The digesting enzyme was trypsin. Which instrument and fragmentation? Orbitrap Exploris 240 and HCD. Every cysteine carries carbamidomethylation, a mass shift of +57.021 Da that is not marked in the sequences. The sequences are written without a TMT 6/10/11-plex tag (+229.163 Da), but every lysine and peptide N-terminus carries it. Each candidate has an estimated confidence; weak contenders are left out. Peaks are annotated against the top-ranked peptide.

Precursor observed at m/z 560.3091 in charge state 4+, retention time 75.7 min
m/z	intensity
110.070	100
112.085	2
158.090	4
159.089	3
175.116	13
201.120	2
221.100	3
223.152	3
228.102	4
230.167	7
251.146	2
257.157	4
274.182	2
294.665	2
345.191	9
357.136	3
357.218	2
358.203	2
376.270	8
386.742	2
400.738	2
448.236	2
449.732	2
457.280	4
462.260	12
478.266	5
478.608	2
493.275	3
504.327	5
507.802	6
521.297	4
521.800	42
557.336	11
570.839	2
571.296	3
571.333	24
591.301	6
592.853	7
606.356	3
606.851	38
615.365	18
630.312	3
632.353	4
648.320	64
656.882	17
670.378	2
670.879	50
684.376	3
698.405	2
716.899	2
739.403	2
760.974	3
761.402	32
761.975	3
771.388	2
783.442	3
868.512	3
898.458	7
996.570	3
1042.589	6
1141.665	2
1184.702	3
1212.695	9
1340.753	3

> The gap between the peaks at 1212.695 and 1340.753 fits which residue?
The gap is 128.058, which matches glutamine (Q), residue mass 128.059.

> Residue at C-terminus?
Arginine, written R.

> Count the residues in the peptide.
A total of 18 residues.

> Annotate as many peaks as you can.
175.116 [y1]; 274.182 [y2]; 462.260 [y4]; 591.301 [y5]; 648.320 [y6]; 761.402 [y7]; 898.458 [y8]; 449.732 [y8²⁺]; 345.191 [b1]; 294.665 [b3²⁺]; 400.738 [b5²⁺]; 457.280 [b6²⁺]; 1042.589 [b7]; 521.800 [b7²⁺]; 1141.665 [b8]; 571.333 [b8²⁺]; 1212.695 [b9]; 606.851 [b9²⁺]; 1340.753 [b10]; 670.879 [b10²⁺]; 739.403 [b11²⁺]; 493.275 [b11³⁺]; 158.090 [y1-NH3]; 257.157 [y2-NH3]; 357.218 [y3-H2O]; 358.203 [y3-NH3]; 630.312 [y6-H2O]; 571.296 [b3-NH3]; 684.376 [b4-NH3]; 783.442 [b5-NH3]; 1184.702 [a9]; 201.120 [int TV]; 223.152 [int HL-CO]; 251.146 [int HL]; 110.070 [imm(H)]; 112.085 [imm(R-NH3)]; 230.167 [cleaved tag]

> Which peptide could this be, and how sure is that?
DSRLVLEVAQHLGESTVR (confident, 99%)

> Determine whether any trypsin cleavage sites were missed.
missed=1; after R3.

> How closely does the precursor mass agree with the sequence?
The m/z should be 560.3155 in theory, so the error is -11.5 ppm.

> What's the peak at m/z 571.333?
That's b8²⁺ at m/z 571.333, in other words the first 8 residues (DSRLVLEV), charge 2+.